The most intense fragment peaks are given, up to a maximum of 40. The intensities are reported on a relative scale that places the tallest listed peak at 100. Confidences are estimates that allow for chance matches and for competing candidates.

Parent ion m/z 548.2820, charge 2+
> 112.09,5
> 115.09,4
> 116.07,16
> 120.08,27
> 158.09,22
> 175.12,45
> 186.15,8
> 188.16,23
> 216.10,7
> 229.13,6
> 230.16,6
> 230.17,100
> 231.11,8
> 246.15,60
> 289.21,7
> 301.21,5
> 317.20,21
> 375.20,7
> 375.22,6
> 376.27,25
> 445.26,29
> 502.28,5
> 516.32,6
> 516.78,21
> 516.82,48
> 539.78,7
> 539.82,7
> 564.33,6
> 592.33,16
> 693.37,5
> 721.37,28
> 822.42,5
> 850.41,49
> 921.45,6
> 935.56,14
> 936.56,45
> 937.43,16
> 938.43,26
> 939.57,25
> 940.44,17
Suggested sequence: [+229.1629]-SQFEEAR [99%]
PTMs: a TMT 6/10/11-plex tag on the N-terminus; Molecular formula: C44[13C]4H75N12[15N]O16; Calculated mass: 1094.5559 Da; Precursor mass error: -5.9 ppm; Intensity explained: 56%; Bond coverage: 6 of 6; Stretches of unproven order: none
Peak labels:
> 112.09,5 = immonium R-NH3
> 115.09,4 = n/a
> 116.07,16 = n/a
> 120.08,27 = immonium F
> 158.09,22 = y1-NH3
> 175.12,45 = y1
> 186.15,8 = n/a
> 188.16,23 = n/a
> 216.10,7 = n/a
> 229.13,6 = y2-NH3
> 230.16,6 = n/a
> 230.17,100 = intact tag
> 231.11,8 = n/a
> 246.15,60 = y2
> 289.21,7 = a1
> 301.21,5 = n/a
> 317.20,21 = b1
> 375.20,7 = y3
> 375.22,6 = n/a
> 376.27,25 = n/a
> 445.26,29 = b2
> 502.28,5 = n/a
> 516.32,6 = n/a
> 516.78,21 = n/a
> 516.82,48 = n/a
> 539.78,7 = n/a
> 539.82,7 = n/a
> 564.33,6 = a3
> 592.33,16 = b3
> 693.37,5 = a4
> 721.37,28 = b4
> 822.42,5 = a5
> 850.41,49 = b5
> 921.45,6 = b6
> 935.56,14 = n/a
> 936.56,45 = n/a
> 937.43,16 = n/a
> 938.43,26 = n/a
> 939.57,25 = n/a
> 940.44,17 = n/a

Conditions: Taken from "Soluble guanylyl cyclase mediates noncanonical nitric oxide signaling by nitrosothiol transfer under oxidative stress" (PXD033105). Species in the dataset: Mus musculus and Rattus norvegicus. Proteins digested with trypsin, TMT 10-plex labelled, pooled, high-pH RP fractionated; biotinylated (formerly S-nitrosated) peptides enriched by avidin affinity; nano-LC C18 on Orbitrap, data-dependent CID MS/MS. Proteolysis was carried out with trypsin. Instrument: Q Exactive HF.